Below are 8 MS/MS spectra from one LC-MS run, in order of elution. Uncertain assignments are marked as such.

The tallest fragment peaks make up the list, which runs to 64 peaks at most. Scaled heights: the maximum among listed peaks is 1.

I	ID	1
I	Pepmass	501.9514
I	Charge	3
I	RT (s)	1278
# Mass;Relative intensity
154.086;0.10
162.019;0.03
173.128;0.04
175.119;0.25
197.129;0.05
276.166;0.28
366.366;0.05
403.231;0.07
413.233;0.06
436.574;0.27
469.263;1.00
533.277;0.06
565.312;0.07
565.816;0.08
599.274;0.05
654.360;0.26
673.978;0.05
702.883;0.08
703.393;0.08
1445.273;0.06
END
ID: VPAH[Carbamidomethyl]AVITRPETR (35%)
Neutral mass: 1502.832 Da
Annotation: 175.119 [y1] | 197.129 [b2] | 276.166 [y2] | 436.574 [y11^3+] | 533.277 [b5] | 654.360 [y11^2+] | 702.883 [y12^2+]

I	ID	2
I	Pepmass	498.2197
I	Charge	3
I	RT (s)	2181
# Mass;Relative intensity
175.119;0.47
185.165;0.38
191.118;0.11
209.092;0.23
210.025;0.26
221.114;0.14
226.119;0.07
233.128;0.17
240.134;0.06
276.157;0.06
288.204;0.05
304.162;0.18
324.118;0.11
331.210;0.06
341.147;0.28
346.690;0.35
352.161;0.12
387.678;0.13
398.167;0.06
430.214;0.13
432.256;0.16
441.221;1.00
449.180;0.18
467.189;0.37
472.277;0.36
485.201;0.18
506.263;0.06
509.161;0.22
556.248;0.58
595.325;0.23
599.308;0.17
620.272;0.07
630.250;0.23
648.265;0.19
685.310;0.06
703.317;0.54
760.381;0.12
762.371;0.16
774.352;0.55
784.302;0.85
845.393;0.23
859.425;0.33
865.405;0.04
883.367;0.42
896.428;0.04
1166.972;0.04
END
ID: KN[Ammonia-loss]DGSYAAFDHER (75%)
Neutral mass: 1491.637 Da
Annotation: 175.119 [y1] | 209.092 [b2-NH3] | 221.114 [y3^2+] | 226.119 [b2] | 304.162 [y2] | 324.118 [b3-NH3] | 341.147 [b3] | 352.161 [y5^2+] | 387.678 [y6^2+] | 398.167 [b4] | 441.221 [y3] | 467.189 [b5-H2O] | 485.201 [b5] | 556.248 [y4] | 620.272 [a6] | 630.250 [b6-H2O] | 648.265 [b6] | 685.310 [y5-H2O] | 703.317 [y5] | 774.352 [y6] | 845.393 [y7]

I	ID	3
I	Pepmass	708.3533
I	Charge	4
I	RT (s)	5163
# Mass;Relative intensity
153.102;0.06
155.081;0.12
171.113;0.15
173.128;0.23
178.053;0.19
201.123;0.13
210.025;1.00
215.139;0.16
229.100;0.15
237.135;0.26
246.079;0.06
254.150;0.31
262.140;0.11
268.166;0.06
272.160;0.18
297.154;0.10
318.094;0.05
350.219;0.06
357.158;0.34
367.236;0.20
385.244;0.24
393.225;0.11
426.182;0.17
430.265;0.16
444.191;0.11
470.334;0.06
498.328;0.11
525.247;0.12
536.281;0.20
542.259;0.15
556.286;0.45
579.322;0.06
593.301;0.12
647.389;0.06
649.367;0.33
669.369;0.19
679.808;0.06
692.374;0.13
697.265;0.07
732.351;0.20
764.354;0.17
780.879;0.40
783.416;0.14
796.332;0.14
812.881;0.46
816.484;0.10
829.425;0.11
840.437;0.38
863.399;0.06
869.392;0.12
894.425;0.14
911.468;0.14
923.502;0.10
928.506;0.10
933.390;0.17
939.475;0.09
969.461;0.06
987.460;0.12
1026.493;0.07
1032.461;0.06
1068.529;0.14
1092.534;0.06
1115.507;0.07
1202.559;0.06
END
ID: IGTLLPMQSVYPGITSHVHVQM[Oxidation]C[Carbamidomethyl]DK via the M+3 peak (95%)
Calculated mass: 2826.3867 Da
Species: Salmo salar
Neutral mass: 2829.384 Da (M+3 peak)
Annotation: 153.102 [b2-H2O] | 171.113 [b2] | 254.150 [b3-H2O] | 262.140 [y2] | 268.166 [internal-PGI] | 272.160 [b3] | 357.158 [internal-PMQ] | 367.236 [b4-H2O] | 385.244 [b4] | 444.191 [internal-PMQS] | 470.334 [a5] | 498.328 [b5] | 542.259 [y14^3+] | 593.301 [internal-PGITSH] | 697.265 [y5] | 732.351 [y13-CH4SO^2+] | 764.354 [y13^2+] | 780.879 [y14-CH4SO^2+] | 796.332 [y6] | 812.881 [y14^2+] | 869.392 [y7-CH4SO] | 923.502 [b9-H2O] | 933.390 [y7] | 987.460 [y17^2+] | 1032.461 [y8]

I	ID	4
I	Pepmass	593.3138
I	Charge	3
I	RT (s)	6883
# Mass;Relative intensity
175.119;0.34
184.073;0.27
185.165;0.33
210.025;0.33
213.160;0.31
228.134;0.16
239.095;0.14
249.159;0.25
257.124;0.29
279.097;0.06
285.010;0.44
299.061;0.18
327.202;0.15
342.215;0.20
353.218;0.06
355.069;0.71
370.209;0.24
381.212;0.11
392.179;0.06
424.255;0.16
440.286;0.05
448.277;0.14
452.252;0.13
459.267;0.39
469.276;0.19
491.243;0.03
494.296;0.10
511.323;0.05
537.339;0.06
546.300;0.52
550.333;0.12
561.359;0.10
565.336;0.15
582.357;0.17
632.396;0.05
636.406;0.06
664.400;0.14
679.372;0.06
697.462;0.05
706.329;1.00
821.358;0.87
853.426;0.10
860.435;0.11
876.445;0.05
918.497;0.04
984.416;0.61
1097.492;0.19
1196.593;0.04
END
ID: AANLVLVLYDC[Carbamidomethyl]SGNLR (99%)
Calculated mass: 1776.9193 Da
Species: Salmo salar
Neutral mass: 1776.920 Da
Termini: one end was not made by the enzyme
Annotation: 175.119 [y1] | 185.165 [internal-LV-CO] | 213.160 [internal-LV] | 228.134 [internal-NL] | 257.124 [b3] | 279.097 [internal-YD] | 327.202 [internal-NLV] | 342.215 [a4] | 370.209 [b4] | 392.179 [internal-LYD] | 440.286 [internal-NLVL] | 452.252 [b5-NH3] | 459.267 [y4] | 469.276 [b5] | 546.300 [y5] | 565.336 [b6-NH3] | 582.357 [b6] | 664.400 [b7-NH3] | 706.329 [y6] | 821.358 [y7] | 984.416 [y8] | 1097.492 [y9]

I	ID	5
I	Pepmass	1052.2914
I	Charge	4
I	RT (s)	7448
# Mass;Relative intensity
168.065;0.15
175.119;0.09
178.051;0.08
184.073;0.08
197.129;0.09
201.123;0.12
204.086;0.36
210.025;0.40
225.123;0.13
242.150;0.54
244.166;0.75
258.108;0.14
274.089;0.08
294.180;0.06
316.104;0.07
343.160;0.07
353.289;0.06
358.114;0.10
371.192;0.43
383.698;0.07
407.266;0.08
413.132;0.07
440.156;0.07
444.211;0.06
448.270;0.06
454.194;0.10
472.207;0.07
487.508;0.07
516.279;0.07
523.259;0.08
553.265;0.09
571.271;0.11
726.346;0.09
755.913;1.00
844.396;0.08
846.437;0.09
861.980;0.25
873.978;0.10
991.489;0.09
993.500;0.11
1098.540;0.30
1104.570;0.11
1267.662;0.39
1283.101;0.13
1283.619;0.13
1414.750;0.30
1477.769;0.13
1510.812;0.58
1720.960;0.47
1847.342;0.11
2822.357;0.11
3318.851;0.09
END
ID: IQEMGGTVEFADVGTHQLPSGETVPLPPVILAEFERDPK via the M+2 peak (50%); alternatively IQEMGGTVEFADVGTHQ[Deamidated]LPSGETVPLPPVILAEFERDPK via the M+1 peak (5%)
Neutral mass: 4205.136 Da (M+2 peak)
Annotation for the leading candidate: 197.129 [internal-VP] | 201.123 [internal-TV] | 225.123 [b2-NH3] | 242.150 [b2] | 244.166 [y2] | 258.108 [internal-QE] | 294.180 [internal-PPV] | 343.160 [internal-ADVG] | 371.192 [b3] | 407.266 [internal-VPLP] | 472.207 [internal-PSGET] | 571.271 [internal-PSGETV] | 755.913 [y13^2+] | 991.489 [y8] | 1104.570 [y9] | 1510.812 [y13] | 1720.960 [y15]

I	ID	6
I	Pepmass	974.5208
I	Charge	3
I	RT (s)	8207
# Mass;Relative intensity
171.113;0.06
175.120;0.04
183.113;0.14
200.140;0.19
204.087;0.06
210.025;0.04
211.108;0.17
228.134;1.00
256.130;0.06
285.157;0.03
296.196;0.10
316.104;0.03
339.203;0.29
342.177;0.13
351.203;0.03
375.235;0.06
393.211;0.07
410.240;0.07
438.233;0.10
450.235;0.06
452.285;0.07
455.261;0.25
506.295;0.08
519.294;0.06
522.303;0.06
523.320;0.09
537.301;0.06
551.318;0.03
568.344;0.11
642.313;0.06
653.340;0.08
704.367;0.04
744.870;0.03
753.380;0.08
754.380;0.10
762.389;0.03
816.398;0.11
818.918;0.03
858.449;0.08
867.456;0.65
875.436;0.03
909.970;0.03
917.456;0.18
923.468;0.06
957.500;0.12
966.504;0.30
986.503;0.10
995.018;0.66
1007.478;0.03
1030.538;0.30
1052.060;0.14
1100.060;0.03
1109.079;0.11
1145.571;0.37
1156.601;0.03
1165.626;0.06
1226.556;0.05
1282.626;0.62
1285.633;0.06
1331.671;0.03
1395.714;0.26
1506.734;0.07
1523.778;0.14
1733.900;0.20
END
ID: none found
Neutral mass: 2920.541 Da

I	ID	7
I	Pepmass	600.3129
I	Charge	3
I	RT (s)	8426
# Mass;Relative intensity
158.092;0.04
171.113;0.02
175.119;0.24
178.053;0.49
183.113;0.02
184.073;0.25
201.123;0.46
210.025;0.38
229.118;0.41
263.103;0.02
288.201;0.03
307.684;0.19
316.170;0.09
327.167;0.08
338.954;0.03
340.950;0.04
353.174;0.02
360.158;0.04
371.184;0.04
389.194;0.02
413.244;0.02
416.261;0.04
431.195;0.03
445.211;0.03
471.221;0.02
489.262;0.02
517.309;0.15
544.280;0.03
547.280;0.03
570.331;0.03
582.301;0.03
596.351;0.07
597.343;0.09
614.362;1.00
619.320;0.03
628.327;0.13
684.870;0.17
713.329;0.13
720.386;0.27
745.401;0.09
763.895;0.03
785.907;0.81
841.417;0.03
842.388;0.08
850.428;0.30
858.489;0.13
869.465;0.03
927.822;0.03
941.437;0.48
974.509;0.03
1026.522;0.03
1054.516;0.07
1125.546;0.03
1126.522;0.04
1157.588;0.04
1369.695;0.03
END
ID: VEMAILFDLMPTQIR and a sodium ion in place of a proton (+21.982 Da), position not fixed by the fragments (90%)
Species: Salmo salar
Neutral mass: 1797.917 Da
Annotation: 158.092 [y1-NH3] | 175.119 [y1] | 201.123 [a2] | 229.118 [b2] | 288.201 [y2] | 307.684 [y5^2+] | 316.170 [internal-MAI] | 327.167 [internal-PTQ] | 360.158 [b3] | 416.261 [y3] | 431.195 [b4] | 445.211 [internal-EMAI] | 517.309 [y4] | 544.280 [b5] | 596.351 [y5-H2O] | 614.362 [y5] | 619.320 [y10-H2O^2+] | 628.327 [y10^2+] | 684.870 [y11^2+] | 720.386 [y12^2+] | 745.401 [y6] | 785.907 [y13^2+] | 841.417 [y14-H2O^2+] | 850.428 [y14^2+] | 858.489 [y7] | 941.437 [b8] | 1054.516 [b9]

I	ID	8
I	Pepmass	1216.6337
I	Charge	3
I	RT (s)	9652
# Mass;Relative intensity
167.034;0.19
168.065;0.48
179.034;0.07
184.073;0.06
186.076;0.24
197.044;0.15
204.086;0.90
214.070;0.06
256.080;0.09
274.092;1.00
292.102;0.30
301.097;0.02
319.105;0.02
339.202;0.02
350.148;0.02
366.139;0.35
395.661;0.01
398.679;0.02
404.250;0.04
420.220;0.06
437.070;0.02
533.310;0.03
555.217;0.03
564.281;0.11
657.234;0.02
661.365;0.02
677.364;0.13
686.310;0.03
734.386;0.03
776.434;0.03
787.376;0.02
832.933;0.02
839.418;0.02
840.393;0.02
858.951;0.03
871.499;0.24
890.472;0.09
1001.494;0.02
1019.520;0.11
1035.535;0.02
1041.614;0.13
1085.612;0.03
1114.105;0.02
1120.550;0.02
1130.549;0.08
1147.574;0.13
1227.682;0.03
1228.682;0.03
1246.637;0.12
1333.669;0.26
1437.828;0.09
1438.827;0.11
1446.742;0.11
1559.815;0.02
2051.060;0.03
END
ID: QSSTWLTAYVVKVFAMSSTLISVQENVLC[Carbamidomethyl]SAVK via the M+1 peak (90%)
Calculated mass: 3645.8786 Da
Species: Salmo salar
Neutral mass: 3646.879 Da (M+1 peak)
Annotation: 301.097 [internal-C[Carbamidomethyl]SA-H2O] | 319.105 [internal-C[Carbamidomethyl]SA] | 404.250 [y4] | 564.281 [y5] | 677.364 [y6] | 686.310 [b6-NH3] | 776.434 [y7] | 832.933 [b15-NH3^2+] | 890.472 [y8] | 1001.494 [y9-H2O] | 1019.520 [y9] | 1035.535 [b19-H2O^2+] | 1130.549 [y10-NH3] | 1147.574 [y10] | 1246.637 [y11] | 1333.669 [y12] | 1446.742 [y13]

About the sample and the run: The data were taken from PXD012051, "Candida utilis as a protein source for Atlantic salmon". Derived from Salmo salar. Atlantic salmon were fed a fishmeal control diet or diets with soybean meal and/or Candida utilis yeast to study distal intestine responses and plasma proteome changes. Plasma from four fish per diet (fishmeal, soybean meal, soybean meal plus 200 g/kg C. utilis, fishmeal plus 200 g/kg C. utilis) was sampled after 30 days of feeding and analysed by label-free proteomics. Digestion was done with trypsin. The instrument used was Q Exactive.